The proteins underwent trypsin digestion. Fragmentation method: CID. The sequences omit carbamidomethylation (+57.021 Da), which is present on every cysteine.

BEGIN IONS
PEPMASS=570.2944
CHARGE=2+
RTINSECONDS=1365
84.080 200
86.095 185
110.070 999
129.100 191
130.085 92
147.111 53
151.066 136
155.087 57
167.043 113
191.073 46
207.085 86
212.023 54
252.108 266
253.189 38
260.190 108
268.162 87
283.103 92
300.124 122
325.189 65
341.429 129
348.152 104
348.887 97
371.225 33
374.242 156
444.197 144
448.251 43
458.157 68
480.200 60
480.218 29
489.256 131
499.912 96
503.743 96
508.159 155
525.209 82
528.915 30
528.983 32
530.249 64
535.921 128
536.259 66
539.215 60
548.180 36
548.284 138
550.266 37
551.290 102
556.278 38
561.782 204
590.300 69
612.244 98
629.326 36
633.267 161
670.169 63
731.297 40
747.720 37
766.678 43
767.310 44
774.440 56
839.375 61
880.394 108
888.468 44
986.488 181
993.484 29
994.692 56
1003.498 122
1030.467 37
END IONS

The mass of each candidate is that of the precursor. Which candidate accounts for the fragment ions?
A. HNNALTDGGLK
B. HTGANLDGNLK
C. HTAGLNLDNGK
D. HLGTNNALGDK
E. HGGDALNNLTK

Option A: HNNALTDGGLK.

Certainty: 99%
Matched peaks: 84.08 imm(K-NH3) | 86.10 imm(L/I) | 110.07 imm(H) | 130.09 y1-NH3 | 147.11 y1 | 252.11 b2 | 374.24 y4 | 550.27 b5 | 561.78 parent-NH3^2 | 774.44 y8 | 880.39 b9 | 888.47 y9 | 993.48 b10